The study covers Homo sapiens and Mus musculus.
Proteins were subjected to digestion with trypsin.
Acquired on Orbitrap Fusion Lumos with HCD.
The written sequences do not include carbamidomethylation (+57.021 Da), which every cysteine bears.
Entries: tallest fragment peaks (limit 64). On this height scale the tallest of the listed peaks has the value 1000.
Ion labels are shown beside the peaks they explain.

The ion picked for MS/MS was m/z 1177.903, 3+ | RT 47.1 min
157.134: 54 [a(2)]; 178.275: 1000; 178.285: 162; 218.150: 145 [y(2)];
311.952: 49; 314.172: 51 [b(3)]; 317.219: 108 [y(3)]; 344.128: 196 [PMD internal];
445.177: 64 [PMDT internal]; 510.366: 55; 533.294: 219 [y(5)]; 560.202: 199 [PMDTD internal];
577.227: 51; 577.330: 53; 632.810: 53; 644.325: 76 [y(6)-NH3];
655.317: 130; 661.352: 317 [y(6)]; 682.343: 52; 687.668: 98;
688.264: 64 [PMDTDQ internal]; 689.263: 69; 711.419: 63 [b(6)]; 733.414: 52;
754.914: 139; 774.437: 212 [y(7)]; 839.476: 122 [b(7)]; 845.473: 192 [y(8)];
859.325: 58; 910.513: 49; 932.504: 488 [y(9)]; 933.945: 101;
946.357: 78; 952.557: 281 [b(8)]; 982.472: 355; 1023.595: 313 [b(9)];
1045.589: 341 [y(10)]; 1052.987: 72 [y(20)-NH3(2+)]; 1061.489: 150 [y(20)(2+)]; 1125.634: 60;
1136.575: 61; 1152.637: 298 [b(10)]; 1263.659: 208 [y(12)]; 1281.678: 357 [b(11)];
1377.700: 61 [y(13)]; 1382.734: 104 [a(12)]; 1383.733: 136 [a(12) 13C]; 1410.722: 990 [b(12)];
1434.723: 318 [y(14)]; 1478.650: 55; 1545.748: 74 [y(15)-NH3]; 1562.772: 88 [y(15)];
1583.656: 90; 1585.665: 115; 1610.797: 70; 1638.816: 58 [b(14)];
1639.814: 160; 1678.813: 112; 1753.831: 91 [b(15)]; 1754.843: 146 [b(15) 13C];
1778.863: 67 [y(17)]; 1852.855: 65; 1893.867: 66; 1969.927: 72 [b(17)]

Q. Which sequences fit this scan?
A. IAELQRQLAEEEPMDTDQGNSMLSAIQSEVAK, very high

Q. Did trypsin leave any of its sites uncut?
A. 1, namely after R6.

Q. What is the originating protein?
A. Ubiquitin carboxyl-terminal hydrolase isozyme L5 (UCHL5, Q9Y5K5, Homo sapiens), residues 235 to 266.